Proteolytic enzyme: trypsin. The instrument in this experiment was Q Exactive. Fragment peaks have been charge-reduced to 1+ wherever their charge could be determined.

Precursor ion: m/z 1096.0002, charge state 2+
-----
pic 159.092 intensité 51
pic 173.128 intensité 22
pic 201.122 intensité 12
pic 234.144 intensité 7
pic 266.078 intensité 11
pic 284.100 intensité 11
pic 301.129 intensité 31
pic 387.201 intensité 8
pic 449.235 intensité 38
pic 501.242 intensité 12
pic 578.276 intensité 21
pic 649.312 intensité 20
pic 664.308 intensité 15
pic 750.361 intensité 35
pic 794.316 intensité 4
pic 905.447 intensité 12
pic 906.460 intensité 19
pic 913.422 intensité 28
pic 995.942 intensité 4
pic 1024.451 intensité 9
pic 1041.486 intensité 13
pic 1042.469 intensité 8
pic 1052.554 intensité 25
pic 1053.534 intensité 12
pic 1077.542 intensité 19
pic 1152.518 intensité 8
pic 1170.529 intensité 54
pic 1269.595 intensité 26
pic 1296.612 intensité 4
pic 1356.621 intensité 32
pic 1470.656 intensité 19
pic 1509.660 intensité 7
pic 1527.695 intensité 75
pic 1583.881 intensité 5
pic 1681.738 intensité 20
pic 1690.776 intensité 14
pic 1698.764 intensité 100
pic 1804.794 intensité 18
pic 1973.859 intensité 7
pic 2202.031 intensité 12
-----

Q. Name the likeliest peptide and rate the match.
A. TVWNYGNSVEQYTAEGGTSK
Chance of being right: 0.99

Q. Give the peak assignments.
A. y2 234.144; y5 449.235; y6 578.276; y7 649.312; y8 750.361; y9 913.422; y10 1041.486; y11 1170.529; y12 1269.595; y13 1356.621; y14 1470.656; y15 1527.695; y17 1804.794; y18++ 995.942; b2 201.122; b3 387.201; b4 501.242; b5 664.308; y10-NH3 1024.451; y11-H2O 1152.518; y15-H2O 1509.660; y18-NH3 1973.859; a2 173.128; int. WN 301.129; imm. W 159.092

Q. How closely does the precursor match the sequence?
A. Calculated m/z: 1096.0005; error: -0.3 ppm.

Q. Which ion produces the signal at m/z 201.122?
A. The peak at m/z 201.122 comes from b2, that is, the first 2 residues (TV), charge 1+.